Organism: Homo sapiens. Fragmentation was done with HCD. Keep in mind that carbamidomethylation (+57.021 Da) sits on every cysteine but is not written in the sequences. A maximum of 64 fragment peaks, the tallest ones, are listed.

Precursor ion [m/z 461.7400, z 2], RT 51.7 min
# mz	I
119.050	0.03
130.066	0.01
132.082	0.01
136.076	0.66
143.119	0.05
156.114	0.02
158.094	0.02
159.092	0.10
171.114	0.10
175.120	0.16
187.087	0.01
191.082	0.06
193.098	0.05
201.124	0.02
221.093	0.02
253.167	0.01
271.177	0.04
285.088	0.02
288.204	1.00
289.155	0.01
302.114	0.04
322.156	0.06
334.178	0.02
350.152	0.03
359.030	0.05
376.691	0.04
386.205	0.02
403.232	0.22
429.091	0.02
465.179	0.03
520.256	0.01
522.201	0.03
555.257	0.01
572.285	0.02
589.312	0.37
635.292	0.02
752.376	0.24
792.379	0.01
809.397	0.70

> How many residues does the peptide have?
Length: 7 residues.

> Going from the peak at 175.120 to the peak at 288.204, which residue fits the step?
Observed difference: 113.084. Matching residue: leucine or isoleucine (L/I). Residue mass: 113.084.

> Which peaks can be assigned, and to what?
175.120 → y_1
288.204 → y_2
403.232 → y_3
589.312 → y_4
752.376 → y_5
376.691 → y_5²⁺
809.397 → y_6
171.114 → b_2
334.178 → b_3
520.256 → b_4
158.094 → y_1-NH3
271.177 → y_2-NH3
386.205 → y_3-NH3
572.285 → y_4-NH3
792.379 → y_6-NH3
143.119 → a_2
193.098 → int GY-CO
221.093 → int GY
302.114 → int WN(+0.98)
322.156 → int YW-CO
350.152 → int YW
465.179 → int YWN(+0.98)
522.201 → int GYWN(+0.98)
136.076 → immonium Y
159.092 → immonium W

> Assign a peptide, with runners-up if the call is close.
LGYWN(+0.98)IR (confidence 0.90)

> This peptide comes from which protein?
Glutathione S-transferase Mu 2 (GSTM2, P28161), residues 5 to 11.

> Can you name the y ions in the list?
y1, y2, y3, y4, y5 and y6.

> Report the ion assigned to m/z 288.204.
m/z 288.204 is due to y_2, that is, the last 2 residues (IR), charge 1+.

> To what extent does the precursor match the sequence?
Error -5.9 ppm vs. calculated m/z 461.7427.